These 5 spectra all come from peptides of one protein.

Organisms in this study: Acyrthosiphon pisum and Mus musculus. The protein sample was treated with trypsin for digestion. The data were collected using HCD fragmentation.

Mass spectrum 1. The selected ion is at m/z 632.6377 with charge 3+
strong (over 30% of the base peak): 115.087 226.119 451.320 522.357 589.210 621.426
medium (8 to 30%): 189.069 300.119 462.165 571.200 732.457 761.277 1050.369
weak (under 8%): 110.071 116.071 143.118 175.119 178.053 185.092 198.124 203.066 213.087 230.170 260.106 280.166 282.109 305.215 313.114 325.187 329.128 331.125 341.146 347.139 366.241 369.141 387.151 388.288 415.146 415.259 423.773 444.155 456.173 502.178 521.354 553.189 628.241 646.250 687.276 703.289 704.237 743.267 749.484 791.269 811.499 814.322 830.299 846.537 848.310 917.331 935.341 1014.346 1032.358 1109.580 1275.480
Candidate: MGASDPSDSSDPQVAK[+304.2071]
Match probability: 0.99
Annotation:
internal PS 185.092
b2 189.069
internal PQ-CO 198.124
internal SD 203.066
internal DP 213.087
internal PQ 226.119
b3 260.106
internal SDP-H2O 282.109
internal SDP 300.119
intact tag 305.215
internal PQV 325.187
b4-H2O 329.128
internal GASD 331.125
internal DPQ 341.146
b4 347.139
internal SDPS 387.151
internal DPSD 415.146
y5-NH3^2+ 415.259
y5^2+ 423.773
b5-H2O 444.155
y1 451.320
b5 462.165
y2 522.357
internal PSDSSD 589.210
y3 621.426
b7-H2O 628.241
b7 646.250
y4-NH3 732.457
b8-H2O 743.267
y4 749.484
b8 761.277
b9-H2O 830.299
y5 846.537
b9 848.310
b10-H2O 917.331
b10 935.341
b11-H2O 1032.358
b11 1050.369
b13 1275.480

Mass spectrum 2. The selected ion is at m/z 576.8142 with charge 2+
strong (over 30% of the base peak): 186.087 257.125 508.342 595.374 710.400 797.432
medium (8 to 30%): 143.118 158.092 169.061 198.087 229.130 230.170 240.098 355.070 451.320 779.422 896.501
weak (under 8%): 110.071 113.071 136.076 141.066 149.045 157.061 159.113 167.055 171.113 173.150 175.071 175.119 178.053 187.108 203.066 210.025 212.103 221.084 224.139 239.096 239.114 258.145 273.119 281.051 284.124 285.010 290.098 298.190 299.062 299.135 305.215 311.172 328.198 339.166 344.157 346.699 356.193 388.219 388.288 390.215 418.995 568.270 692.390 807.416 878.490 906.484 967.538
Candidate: NAAVSDSGK[+304.2071]
Match probability: 0.99
Annotation:
internal AV-CO 143.118
a2 158.092
internal VS-CO 159.113
b2-NH3 169.061
internal AV 171.113
internal SD-CO 175.071
b2 186.087
internal VS 187.108
internal SD 203.066
a3 229.130
b3-H2O 239.114
b3-NH3 240.098
b3 257.125
internal AVS 258.145
internal SDS 290.098
intact tag 305.215
a4 328.198
b4-NH3 339.166
y4-H2O^2+ 346.699
b4 356.193
y5-H2O^2+ 390.215
y1 451.320
y2 508.342
y3 595.374
y4-H2O 692.390
y4 710.400
y5-H2O 779.422
y5 797.432
y6-H2O 878.490
y6 896.501
y7 967.538

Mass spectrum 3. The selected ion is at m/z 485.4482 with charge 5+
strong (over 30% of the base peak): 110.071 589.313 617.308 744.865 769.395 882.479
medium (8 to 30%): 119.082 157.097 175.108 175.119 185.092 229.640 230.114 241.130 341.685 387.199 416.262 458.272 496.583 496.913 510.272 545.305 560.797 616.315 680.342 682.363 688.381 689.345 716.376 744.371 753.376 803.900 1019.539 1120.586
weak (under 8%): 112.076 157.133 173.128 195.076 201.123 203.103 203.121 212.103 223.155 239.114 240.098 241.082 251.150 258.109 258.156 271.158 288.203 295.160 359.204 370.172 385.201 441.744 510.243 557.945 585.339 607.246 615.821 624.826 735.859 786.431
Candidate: TREVMVTTQEQTHISHEQIR
Match probability: 0.99
Annotation:
imm. H 110.071
internal VT-CO 173.128
internal TT-CO 175.108
y1 175.119
internal TT-H2O 185.092
internal VT 201.123
internal TT 203.103
internal TQ-H2O 212.103
internal HI-CO 223.155
internal TQ 230.114
internal TH 239.114
internal QE-H2O 240.098
b2-NH3 241.130
internal HI 251.150
internal QE 258.109
b2 258.156
y2 288.203
y5^2+ 341.685
a3 359.204
b3-NH3 370.172
y6^2+ 385.201
b3 387.199
y3 416.262
y7^2+ 441.744
y8^2+ 510.272
y4 545.305
y9^2+ 560.797
a5 589.313
y10-H2O^2+ 615.821
y10-NH3^2+ 616.315
b5 617.308
y10^2+ 624.826
y11-H2O^2+ 680.342
y5 682.363
a6 688.381
y11^2+ 689.345
b6 716.376
y12-H2O^2+ 744.371
y12-NH3^2+ 744.865
y12^2+ 753.376
y6 769.395
y13^2+ 803.900
y7 882.479
y8 1019.539
y9 1120.586

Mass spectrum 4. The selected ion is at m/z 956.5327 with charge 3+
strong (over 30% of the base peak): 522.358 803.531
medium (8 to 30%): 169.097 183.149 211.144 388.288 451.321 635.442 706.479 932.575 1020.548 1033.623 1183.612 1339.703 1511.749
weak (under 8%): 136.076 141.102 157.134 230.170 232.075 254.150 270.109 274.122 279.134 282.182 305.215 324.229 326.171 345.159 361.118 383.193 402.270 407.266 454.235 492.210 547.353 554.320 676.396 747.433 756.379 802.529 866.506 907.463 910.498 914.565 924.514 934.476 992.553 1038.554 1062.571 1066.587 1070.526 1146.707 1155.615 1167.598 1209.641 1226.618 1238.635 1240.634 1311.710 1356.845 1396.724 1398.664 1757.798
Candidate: IC[+57.0215]AENK[+304.2071]YGVGDPILTEPAIAK[+304.2071]
Match probability: 0.99
Annotation:
imm. Y 136.076
internal PA-CO 141.102
internal PA 169.097
internal PI-CO 183.149
internal PI 211.144
internal C[+57.0215]A 232.075
internal GDP 270.109
b2 274.122
internal PAI 282.182
intact tag 305.215
internal PIL 324.229
internal DPI 326.171
b3 345.159
internal C[+57.0215]AE 361.118
internal GDPI 383.193
y5^2+ 402.270
y1 451.321
y2 522.358
internal NK[+304.2071] 547.353
internal PILTE 554.320
y3 635.442
internal ENK[+304.2071] 676.396
y4 706.479
internal AENK[+304.2071] 747.433
b11^2+ 756.379
y5 803.531
y6-H2O 914.565
y6 932.575
a6 992.553
b6 1020.548
y7 1033.623
y8 1146.707
a7 1155.615
b7 1183.612
b8 1240.634
a9 1311.710
b9 1339.703
y10 1356.845
b10 1396.724
b11 1511.749

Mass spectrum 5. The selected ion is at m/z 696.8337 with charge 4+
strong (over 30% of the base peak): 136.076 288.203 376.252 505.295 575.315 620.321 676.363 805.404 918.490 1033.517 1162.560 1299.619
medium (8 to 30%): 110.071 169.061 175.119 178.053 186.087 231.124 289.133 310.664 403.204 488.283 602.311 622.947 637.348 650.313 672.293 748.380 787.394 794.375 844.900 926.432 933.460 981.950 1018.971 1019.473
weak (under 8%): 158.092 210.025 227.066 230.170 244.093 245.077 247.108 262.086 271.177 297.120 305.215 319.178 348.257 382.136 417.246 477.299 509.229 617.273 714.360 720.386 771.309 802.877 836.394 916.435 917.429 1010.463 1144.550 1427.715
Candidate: AEDQGQYTC[+57.0215]K[+304.2071]HEDLETSAELR
Match probability: 0.99
Annotation:
imm. H 110.071
imm. Y 136.076
y1-NH3 158.092
y1 175.119
internal QG 186.087
internal ED-H2O 227.066
internal DQ 244.093
internal ED 245.077
internal TC[+57.0215] 262.086
y2-NH3 271.177
y2 288.203
intact tag 305.215
internal HED 382.136
y7^2+ 403.204
y3 417.246
y4 488.283
y5 575.315
b13^3+ 622.947
y11^2+ 650.313
y6 676.363
y7-H2O 787.394
b11-H2O^2+ 802.877
y7 805.404
y8 918.490
b14-NH3^2+ 981.950
y9 1033.517
y10-H2O 1144.550
y10 1162.560
y11 1299.619

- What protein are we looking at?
  Titin (Ttn, A2ASS6, Mus musculus).